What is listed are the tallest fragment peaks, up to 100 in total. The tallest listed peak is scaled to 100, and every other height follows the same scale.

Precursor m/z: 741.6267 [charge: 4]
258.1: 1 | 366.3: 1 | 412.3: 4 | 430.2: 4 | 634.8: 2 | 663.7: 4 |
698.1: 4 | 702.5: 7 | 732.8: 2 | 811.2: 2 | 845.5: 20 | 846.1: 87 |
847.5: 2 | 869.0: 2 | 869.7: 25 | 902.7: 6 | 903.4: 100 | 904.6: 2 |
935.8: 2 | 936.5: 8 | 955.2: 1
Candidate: TGVTAPAINVIENDKDYKVEMAAPGMTK - good, 90%
PTMs: none | Calculated monoisotopic mass: 2962.4780 Da | Mass error: -0.1 ppm | Share of listed intensity explained: 12% | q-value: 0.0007 | Protein match: Hsp20/alpha crystallin family protein (DW011_06320, A0A0P0FDI3) | Protein positions: 27-54 | Protein's organism: Bacteroides thetaiotaomicron | Order not fixed by the main ion series: T1-G2, T4-A5, P6-D16, Y17-K28
Peak assignments: y23^3 845.5; b5-H2O 412.3; b5 430.2; y12^2 663.7; y26^3 935.8; b3 258.1

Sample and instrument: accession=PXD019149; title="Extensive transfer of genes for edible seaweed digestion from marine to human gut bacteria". This one is from Bacteroides thetaiotaomicron. The sample: strain: 3731. Peptides were produced with trypsin as the protease. These are CID spectra acquired on LTQ Orbitrap Classic. Low-resolution MS/MS; allow 0.5 m/z on fragment masses.